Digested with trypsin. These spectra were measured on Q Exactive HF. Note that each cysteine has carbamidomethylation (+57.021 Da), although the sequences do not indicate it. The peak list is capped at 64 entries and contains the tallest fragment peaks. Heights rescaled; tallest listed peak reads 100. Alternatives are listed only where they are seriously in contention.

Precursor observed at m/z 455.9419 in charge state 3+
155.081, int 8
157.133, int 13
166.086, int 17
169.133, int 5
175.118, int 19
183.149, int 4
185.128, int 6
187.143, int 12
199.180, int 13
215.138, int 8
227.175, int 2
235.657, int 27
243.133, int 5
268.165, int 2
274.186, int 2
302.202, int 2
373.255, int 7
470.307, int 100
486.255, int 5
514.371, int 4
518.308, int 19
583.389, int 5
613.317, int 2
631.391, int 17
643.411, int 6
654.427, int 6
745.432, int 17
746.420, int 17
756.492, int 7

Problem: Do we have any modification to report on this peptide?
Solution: The answer is no.

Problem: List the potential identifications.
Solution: ALLEADVALPVVR (very high)

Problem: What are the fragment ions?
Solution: 175.118 -> y1 +R, 274.186 -> y2 +V, 373.255 -> y3 +V, 470.307 -> y4 +P, 235.657 -> y4 2+, 583.389 -> y5 +L, 654.427 -> y6 +A, 185.128 -> b2 +AL, 613.317 -> b6, 157.133 -> a2, 199.180 -> int. LL-CO, 215.138 -> int. LE-CO, 227.175 -> int. LL, 243.133 -> int. LE

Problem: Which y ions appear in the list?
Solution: y1, y2, y3, y4, y5 and y6.

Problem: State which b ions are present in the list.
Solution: b2 and b6.

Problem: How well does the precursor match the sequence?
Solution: Error +0.8 ppm vs. calculated m/z 455.9415.

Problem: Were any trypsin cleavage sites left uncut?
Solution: The peptide contains none.